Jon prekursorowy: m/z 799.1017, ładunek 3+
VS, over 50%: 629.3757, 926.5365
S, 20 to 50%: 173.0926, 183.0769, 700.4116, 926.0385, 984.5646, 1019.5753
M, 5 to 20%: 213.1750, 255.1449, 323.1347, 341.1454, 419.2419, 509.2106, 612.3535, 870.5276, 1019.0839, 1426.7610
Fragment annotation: y3 +FPR at 419.24; y5 +PL at 629.38; y6 +A at 700.41; y8 +GL at 870.53; y9 +N at 984.56; y18++ at 926.04; y19++ +W at 1019.08; y2-NH3 at 255.14; y5-NH3 at 612.35; b2-H2O at 183.08; b4-H2O at 341.15; a2 at 173.09; y18++ 13C at 926.54
Best candidate: EAGTWGVLRPGTSVNGLAPLFPR, probability 90%
PTMs: none
Molecular formula: C109H171N31O30
Monoisotopic mass: 2394.2808 Da
Explained intensity: 80%
Protein match: Methionine--tRNA ligase (metG, A0AAD3X567)
Precursor neutral mass: 2394.283 Da
Stretches of unproven order: E1-T4, G6-V14, G16-L17, P19-L20, F21-R23

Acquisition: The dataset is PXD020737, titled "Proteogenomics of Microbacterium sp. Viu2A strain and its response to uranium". The sample is from Microbacterium sp. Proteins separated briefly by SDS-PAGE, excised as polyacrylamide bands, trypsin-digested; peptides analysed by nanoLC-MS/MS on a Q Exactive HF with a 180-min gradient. Sample details: strain: Viu2A. Digestion protease: trypsin. Spectra from Q Exactive HF.